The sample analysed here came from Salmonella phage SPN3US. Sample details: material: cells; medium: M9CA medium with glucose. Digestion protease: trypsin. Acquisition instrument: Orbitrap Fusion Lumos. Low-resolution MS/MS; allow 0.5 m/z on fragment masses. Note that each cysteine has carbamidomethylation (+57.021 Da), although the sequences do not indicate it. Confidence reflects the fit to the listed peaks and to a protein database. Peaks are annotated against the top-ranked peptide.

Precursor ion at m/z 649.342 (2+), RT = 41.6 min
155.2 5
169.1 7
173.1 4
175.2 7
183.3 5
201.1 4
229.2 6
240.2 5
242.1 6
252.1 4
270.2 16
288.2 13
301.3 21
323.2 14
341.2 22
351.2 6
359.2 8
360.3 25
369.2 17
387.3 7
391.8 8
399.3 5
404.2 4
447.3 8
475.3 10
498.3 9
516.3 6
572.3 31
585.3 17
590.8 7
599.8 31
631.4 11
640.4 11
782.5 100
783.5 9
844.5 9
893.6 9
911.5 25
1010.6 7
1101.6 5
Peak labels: 169.1 = b2-H2O+, 175.2 = y1+, 270.2 = b3-H2O+, 288.2 = b3+, 359.2 = a4+, 360.3 = y3+, 369.2 = b4-H2O+, 387.3 = b4+, 391.8 = y7++, 447.3 = y8-H2O++, 475.3 = y4+, 498.3 = b5-H2O+, 516.3 = b5+, 572.3 = y5+, 640.4 = precursor-H2O++, 782.5 = y7+, 783.5 = y7+ isotope, 893.6 = y8-H2O+, 911.5 = y8+, 1010.6 = y9+
Peptide call: EGTVEPLPN(+0.98)GKR (confidence 98%)
Elemental formula: C55H92N16O20 | Calculated monoisotopic mass: 1296.6674 Da | Cleavages seen: 7 of 11 | Measured neutral mass: 1296.669 Da